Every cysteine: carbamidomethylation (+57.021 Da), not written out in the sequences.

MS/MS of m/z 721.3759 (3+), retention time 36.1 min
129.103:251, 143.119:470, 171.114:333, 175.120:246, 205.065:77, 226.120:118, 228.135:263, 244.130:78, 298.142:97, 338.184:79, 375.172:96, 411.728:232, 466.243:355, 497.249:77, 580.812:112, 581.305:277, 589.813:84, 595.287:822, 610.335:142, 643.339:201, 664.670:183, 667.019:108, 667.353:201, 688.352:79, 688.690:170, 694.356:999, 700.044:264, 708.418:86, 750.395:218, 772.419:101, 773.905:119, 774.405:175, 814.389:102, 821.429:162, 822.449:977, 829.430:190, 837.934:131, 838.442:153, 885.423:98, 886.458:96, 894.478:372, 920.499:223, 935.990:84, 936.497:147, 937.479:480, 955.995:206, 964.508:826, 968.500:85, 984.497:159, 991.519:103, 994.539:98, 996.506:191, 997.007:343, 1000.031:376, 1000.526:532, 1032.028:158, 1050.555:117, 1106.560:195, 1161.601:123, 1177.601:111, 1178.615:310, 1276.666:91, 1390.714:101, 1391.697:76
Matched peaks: y1 +R = 175.120 | y2 +Y = 338.184 | y3 +Q = 466.243 | y4 +E = 595.287 | y5 +V = 694.356 | y6 +K = 822.449 | y6²⁺ = 411.728 | y7 +D = 937.479 | y8 +L = 1050.555 | y9 +Q = 1178.615 | y9²⁺ = 589.813 | y11 +PD = 1390.714 | y12²⁺ +R = 773.905 | y13²⁺ +Q = 837.934 | y14²⁺ +L = 894.478 | y16²⁺ +GM(+15.99) = 996.506 | y16³⁺ = 664.670 | y17²⁺ +A = 1032.028 | y17³⁺ = 688.352 | b2 +VA = 171.114 | b3 +G = 228.135 | b4 +M(+15.99) = 375.172 | b7 +LQR = 772.419 | b9 +PD = 984.497 | y9-NH3 = 1161.601 | y9-H2O²⁺ = 580.812 | y9-NH3²⁺ = 581.305 | y13-NH3²⁺ = 829.430 | y16-CH4SO²⁺ = 964.508 | y17-CH4SO²⁺ = 1000.031 | b7-CH4SO = 708.418 | b9-CH4SO = 920.499 | b12-CH4SO = 1276.666 | a2 = 143.119 | precursor-CH4SO³⁺ = 700.044 | internal-GM(+15.99) = 205.065 | internal-DK = 244.130 | internal-QRPD = 497.249 | y17³⁺ 13C = 688.690 | y12²⁺ 13C = 774.405 | y13²⁺ 13C = 838.442 | y16²⁺ 13C = 997.007 | y17-CH4SO²⁺ 13C = 1000.526
Leading candidate: VAGM(+15.99)LQRPDQLDKVEQYR [very high]
Chemical formula: C92H152N28O30S
Calculated mass: 2161.0950 Da
Mass error: +5.0 ppm
Intensity explained: 80%
Backbone bonds with an ion: 16 of 17
Protein's organism: Homo sapiens
Precursor neutral mass: 2161.106 Da
Residues the ladder does not order: P8-D9

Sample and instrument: Taxon: Homo sapiens. The proteins were cleaved with trypsin. The method of fragmentation was HCD.